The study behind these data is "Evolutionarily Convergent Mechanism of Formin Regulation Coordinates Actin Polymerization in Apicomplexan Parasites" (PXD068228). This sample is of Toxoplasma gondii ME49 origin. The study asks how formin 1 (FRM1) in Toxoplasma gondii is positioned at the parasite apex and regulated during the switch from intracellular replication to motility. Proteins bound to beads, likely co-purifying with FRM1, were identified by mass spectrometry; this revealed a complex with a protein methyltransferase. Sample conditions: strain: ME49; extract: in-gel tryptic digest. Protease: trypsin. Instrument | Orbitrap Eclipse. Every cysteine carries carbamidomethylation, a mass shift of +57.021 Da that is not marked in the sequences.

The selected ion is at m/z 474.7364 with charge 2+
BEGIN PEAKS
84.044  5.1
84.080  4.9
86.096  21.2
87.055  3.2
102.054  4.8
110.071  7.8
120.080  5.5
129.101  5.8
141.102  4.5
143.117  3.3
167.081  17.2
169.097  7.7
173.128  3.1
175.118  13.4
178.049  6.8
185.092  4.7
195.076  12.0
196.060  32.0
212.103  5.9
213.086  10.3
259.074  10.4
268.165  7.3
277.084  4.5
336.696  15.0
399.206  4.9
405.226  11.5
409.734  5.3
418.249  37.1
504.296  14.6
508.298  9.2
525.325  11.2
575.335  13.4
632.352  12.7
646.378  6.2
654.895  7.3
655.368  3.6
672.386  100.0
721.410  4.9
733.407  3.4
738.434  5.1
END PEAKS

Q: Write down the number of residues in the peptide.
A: Residue count: 8.

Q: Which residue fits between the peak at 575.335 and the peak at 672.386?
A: The match is proline (P): gap 97.051, residue mass 97.053.

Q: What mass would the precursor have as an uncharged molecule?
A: (m/z − 1.00728) × 2 = 947.458 Da.

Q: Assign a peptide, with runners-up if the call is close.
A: EM[+15.9949]PAVMVR, near certain

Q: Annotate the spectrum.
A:
84.044 imm(E-H2O)
102.054 a1
141.102 internal PA-CO
169.097 internal PA
175.118 y1
213.086 b2-CH4SO
259.074 b2-H2O
268.165 internal PAV
277.084 b2
336.696 y6++
399.206 internal PAVM
405.226 y3
504.296 y4
575.335 y5
672.386 y6

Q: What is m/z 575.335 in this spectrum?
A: m/z 575.335: y5, the last 5 residues (AVMVR), charge 1+.

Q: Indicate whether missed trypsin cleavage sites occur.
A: The peptide contains none.

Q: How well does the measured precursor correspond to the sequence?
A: +1.5 ppm, based on a calculated m/z of 474.7357.

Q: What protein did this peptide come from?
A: Alveolin domain containing intermediate filament IMC6 (IMC6, S8F8Q1), residues 309 to 316.